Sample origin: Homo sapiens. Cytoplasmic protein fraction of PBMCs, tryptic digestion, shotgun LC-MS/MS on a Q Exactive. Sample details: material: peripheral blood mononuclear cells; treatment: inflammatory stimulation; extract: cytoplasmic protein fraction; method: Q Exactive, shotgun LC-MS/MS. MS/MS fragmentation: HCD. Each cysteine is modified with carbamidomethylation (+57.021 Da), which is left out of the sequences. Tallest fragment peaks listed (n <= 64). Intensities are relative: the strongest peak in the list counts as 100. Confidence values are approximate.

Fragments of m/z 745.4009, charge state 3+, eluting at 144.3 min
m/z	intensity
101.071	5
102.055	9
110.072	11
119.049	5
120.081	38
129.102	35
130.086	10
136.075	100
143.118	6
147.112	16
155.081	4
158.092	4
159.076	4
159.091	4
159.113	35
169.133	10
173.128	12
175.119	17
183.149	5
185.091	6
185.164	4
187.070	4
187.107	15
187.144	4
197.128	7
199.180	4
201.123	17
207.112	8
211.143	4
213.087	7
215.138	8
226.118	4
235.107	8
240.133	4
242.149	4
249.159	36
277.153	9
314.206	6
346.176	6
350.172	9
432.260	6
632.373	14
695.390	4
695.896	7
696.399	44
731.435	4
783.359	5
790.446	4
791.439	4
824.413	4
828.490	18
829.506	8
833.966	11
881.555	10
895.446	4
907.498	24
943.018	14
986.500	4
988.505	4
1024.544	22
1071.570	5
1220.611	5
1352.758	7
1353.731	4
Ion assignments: y1 at 175.119, y4 at 432.260, y6 at 632.373, y7 at 731.435, y8 at 828.490, y11 at 1071.570, y14 at 1352.758, y16(2+) at 790.446, y17(2+) at 833.966, y18(2+) at 907.498, y19(2+) at 943.018, y20(2+) at 1024.544, b2 at 187.107, b3 at 350.172, y1-NH3 at 158.092, a2 at 159.113, int. SA at 159.076, int. PV-CO at 169.133, int. SL-CO at 173.128, int. PL-CO at 183.149, int. GE at 187.070, int. PV at 197.128, int. SL at 201.123, int. YA-CO at 207.112, int. PL at 211.143, int. YA at 235.107, int. LAG at 242.149, imm. E at 102.055, imm. F at 120.081, imm. Y at 136.075
Plausible peptides:
  SVYAFSARPLAGGEPVSLGSLR	0.99
Calculated monoisotopic mass: 2233.1855 Da | Share of listed intensity explained: 59% | Neutral mass: 2233.181 Da | Order not shown by the fragments: S1-V2, A7-R8, P9-A11, G12-E14, S17-L18, G19-L21